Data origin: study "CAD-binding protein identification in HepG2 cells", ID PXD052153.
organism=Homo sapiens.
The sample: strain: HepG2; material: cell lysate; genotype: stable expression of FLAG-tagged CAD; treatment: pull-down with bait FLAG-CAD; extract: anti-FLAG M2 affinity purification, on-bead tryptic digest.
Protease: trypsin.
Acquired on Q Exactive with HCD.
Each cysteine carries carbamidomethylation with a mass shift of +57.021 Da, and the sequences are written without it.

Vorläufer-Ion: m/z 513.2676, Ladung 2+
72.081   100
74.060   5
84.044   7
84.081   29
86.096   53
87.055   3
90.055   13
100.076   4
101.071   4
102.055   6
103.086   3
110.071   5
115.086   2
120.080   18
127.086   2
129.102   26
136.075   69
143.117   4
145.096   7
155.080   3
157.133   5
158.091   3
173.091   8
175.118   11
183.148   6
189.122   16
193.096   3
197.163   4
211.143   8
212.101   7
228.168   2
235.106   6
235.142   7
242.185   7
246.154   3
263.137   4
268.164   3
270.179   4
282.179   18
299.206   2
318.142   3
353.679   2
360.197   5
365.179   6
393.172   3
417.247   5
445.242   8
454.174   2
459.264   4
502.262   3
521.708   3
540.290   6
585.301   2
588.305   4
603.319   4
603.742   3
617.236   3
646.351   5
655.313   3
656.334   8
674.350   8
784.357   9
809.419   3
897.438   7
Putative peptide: ATGYPLAYVA
How sure: 0.85
PTMs: none | Error: -2.2 ppm | Share of listed intensity explained: 63% | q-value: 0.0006 | From protein: Multifunctional protein CAD (CAD, P27708) | Location: 697-706 | Organism: Homo sapiens | Precursor neutral mass: 1024.521 Da | Termini: one end was not made by the enzyme | Order not fixed by the main ion series: A1-T2, G3-Y4, P5-L6
Matched peaks: 90.055 (y1); 189.122 (y2); 173.091 (b2); 393.172 (b4); 603.319 (b6); 674.350 (b7); 155.080 (b2-H2O); 212.101 (b3-H2O); 585.301 (b6-H2O); 656.334 (b7-H2O); 145.096 (a2); 365.179 (a4); 646.351 (a7); 183.148 (internal-PL-CO); 211.143 (internal-PL); 235.106 (internal-AY); 235.142 (internal-YV-CO); 263.137 (internal-YV); 282.179 (internal-PLA); 318.142 (internal-GYP); 445.242 (internal-YPLA); 72.081 (imm(V)); 74.060 (imm(T)); 86.096 (imm(L/I)); 136.075 (imm(Y))